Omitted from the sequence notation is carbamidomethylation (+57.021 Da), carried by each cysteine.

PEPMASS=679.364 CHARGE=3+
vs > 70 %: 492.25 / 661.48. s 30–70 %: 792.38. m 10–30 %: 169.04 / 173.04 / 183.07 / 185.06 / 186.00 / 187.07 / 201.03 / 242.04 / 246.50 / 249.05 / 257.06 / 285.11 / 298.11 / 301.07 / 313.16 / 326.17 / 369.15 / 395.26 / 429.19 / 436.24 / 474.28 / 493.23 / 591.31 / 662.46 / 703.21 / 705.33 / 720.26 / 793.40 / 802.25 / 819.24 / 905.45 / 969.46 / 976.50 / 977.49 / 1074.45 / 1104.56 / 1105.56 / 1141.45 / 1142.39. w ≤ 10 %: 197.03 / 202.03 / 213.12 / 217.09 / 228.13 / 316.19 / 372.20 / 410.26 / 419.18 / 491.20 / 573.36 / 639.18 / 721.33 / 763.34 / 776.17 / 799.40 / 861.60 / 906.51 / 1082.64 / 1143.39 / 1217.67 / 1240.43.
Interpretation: ANDYANAVLQALSNVPPLR[Label:13C(6)15N(4)]
Assignment confidence: 0.99
Close rivals: none found
Formula: C83[13C]6H144N22[15N]4O28
Theoretical neutral mass: 2035.0726 Da
Bonds covered: 13 of 18
From protein: Ubiquitin carboxyl-terminal hydrolase 39 (USP39, Q53GS9)
Position in protein: 232-250
Protein's organism: Homo sapiens
Precursor neutral mass: 2035.070 Da
Residues whose order the peaks leave open: A1-D3, Y4-A7
Ion assignments:
y1 +R[Label:13C(6)15N(4)]	185.06
y2 +L	298.11
y3 +P	395.26
y4 +P	492.25
y5 +V	591.31
y6 +N	705.33
y7 +S	792.38
y8 +L	905.45
y9 +A	976.50
y10 +Q	1104.56
y11 +L	1217.67
b3 +AND	301.07
b7	720.26
b8 +V	819.24
y4-18	474.28
y5-18	573.36
b7-17	703.21
b8-17	802.25
y4 13C	493.23
y7 13C	793.40
y8 13C	906.51
y9 13C	977.49

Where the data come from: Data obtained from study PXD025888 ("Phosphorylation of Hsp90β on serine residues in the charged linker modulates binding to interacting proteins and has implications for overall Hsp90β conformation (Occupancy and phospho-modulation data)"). Sample organism: Homo sapiens. Instrument | Orbitrap Fusion. Fragment tolerance: 0.5 m/z.